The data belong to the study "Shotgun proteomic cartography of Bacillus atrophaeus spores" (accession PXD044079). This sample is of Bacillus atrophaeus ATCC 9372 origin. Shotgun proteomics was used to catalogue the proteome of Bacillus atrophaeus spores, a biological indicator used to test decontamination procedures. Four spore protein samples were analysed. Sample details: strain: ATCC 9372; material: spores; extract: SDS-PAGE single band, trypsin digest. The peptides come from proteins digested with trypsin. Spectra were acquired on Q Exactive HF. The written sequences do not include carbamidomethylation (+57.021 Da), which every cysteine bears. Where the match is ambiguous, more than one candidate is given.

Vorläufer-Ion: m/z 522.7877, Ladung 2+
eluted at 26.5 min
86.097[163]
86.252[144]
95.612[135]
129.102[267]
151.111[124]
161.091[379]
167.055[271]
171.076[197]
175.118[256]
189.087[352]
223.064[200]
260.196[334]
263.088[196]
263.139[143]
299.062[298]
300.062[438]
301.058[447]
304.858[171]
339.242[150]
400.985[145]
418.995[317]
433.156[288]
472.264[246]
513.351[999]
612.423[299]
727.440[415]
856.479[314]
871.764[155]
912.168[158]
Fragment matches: 513.351: y4+, 727.440: y6+, 161.091: a2+, 189.087: b2+, 856.479: y7+, 612.423: y5+, 433.156: b4+, 175.118: y1+, 472.264: y8++, 171.076: b2-H2O+, 86.097: imm. L/I
Best candidate: TSEDVPLKR 99%
Theoretical neutral mass: 1043.5611 Da
Matched intensity: 49%
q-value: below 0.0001